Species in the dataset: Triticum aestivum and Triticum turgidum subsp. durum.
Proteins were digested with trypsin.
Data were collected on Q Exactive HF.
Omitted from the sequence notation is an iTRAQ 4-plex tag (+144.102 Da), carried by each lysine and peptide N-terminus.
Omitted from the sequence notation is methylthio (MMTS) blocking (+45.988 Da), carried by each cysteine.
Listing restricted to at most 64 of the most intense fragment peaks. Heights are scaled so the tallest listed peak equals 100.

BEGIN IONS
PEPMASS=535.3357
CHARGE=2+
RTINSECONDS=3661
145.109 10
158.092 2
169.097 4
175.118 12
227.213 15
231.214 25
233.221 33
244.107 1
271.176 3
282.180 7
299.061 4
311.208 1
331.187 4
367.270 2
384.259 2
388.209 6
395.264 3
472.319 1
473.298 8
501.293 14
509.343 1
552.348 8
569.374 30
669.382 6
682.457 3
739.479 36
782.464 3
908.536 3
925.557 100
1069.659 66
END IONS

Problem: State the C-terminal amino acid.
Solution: That is arginine (R).

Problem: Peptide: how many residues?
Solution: Length: 8 residues.

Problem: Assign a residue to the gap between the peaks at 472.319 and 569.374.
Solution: The peaks are 97.055 apart, matching proline (P) with residue mass 97.053.

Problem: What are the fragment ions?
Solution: 175.12 = y_1 | 472.32 = y_4 | 569.37 = y_5 | 682.46 = y_6 | 739.48 = y_7 | 331.19 = b_1 | 388.21 = b_2 | 501.29 = b_3 | 669.38 = b_5 | 782.46 = b_6 | 158.09 = y_1-NH3 | 271.18 = y_2-NH3 | 384.26 = y_3-NH3 | 552.35 = y_5-NH3 | 473.30 = a_3 | 1069.66 = p | 282.18 = int. IPA | 395.26 = int. IPAL | 145.11 = whole tag

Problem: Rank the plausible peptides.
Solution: WGIPALLR (near certain)

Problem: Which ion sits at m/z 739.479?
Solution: m/z 739.479 is assigned as y_7, that is, the last 7 residues (GIPALLR), charge 1+.

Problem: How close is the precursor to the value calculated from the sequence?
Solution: Calculated m/z: 535.3356; error: +0.2 ppm.

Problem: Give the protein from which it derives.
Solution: High molecular weight glutenin subunit 1Bx20 (glu-B1x, Q8RVX0, Triticum turgidum), residues 100 to 107 (not unique: other genes encoding it, 30).

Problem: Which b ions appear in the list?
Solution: b1, b2, b3, b5 and b6.